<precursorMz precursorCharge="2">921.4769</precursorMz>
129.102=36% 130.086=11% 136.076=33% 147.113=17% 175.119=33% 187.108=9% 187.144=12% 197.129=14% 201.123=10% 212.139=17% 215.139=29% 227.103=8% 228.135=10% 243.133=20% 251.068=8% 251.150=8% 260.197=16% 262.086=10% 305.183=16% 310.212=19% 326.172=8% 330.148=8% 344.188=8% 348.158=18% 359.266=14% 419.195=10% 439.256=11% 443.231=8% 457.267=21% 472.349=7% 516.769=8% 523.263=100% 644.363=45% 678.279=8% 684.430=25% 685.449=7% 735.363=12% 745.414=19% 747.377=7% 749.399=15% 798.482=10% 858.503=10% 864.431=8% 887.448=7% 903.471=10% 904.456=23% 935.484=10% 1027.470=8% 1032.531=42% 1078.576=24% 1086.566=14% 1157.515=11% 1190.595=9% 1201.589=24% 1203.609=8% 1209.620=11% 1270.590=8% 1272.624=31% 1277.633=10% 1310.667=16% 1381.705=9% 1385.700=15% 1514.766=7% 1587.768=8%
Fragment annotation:
- 147.11: y1
- 260.20: y2
- 359.27: y3
- 472.35: y4
- 684.43: y6
- 1086.57: y9
- 1201.59: y10
- 1272.62: y11
- 1385.70: y12
- 1514.77: y13
- 215.14: b2
- 457.27: b4
- 129.10: y1-H2O
- 130.09: y1-NH3
- 197.13: b2-H2O
- 310.21: b3-H2O
- 439.26: b4-H2O
- 1027.47: b9-NH3
- 187.14: a2
- 326.17: internal PDI
Ranked matches:
1) LTIELADC[+57.0215]QNPDIVLK [90%]
Modifications: carbamidomethylation on C8
Chemical formula: C80H136N20O27S
Mass error: -11.5 ppm
Share of listed intensity explained: 33%
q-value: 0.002
Precursor neutral mass: 1840.939 Da
Termini: one end was not made by the enzyme
Order not shown by the fragments: L1-T2, C8-N10, P11-D12

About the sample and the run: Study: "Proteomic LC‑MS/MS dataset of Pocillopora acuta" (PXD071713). This one is from Pocillopora acuta. The sample: material: whole larvae (pool of 10); time: planula larva. Peptides were generated by digestion with trypsin. The peptide ions were fragmented by HCD; the mass spectrometer was Q Exactive HF.